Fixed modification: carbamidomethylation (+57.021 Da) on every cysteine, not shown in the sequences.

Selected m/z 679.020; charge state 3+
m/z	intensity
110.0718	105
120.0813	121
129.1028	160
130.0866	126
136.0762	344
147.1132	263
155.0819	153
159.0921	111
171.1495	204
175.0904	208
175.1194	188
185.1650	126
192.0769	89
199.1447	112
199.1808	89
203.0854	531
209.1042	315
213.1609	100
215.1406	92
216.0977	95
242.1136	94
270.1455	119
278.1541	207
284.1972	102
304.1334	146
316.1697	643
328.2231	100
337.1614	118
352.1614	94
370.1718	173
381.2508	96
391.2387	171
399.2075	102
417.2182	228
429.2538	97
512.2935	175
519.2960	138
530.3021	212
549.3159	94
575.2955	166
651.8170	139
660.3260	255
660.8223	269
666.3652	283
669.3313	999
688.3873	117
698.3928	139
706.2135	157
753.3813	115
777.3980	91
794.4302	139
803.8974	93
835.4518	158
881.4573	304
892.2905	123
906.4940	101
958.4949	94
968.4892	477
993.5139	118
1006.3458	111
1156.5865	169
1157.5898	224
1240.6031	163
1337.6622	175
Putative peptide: MALLTPAPGSQSSQFQLMK - 99%
Elemental formula: C89H147N23O27S2
Share of listed intensity explained: 62%
Bond coverage: 14 of 18
From protein: Zinc finger protein with KRAB and SCAN domains 3 (ZKSCAN3, Q9BRR0)
Taxon: Homo sapiens
Order taken from the database: M1-A2, P6-A7, G9-Q11
What each peak is: {"y12²⁺": 669.3313, "b3": 316.1697, "b2": 203.0854, "y8": 968.4892, "y7": 881.4573, "y5": 666.3652, "y12-NH3²⁺": 660.8223, "y1": 147.1132, "y12-H2O²⁺": 660.3260, "b5": 530.3021, "a2": 175.0904, "y2": 278.1541, "y12": 1337.6622, "b5-H2O": 512.2935, "int. PGSQ": 370.1718, "y3": 391.2387, "y11": 1240.6031, "y1-H2O": 129.1028, "int. PG": 155.0819, "b7": 698.3928, "y6": 794.4302, "y4": 519.2960, "y1-NH3": 130.0866, "imm F": 120.0813, "int. TPA": 270.1455, "y14²⁺": 753.3813, "int. LLT": 328.2231, "b4": 429.2538, "int. SQ": 216.0977, "int. PGS": 242.1136, "y15²⁺": 803.8974, "int. LT": 215.1406, "y6-NH3": 777.3980}

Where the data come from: Organism(s): Homo sapiens. Digested with trypsin. Fragmentation = HCD.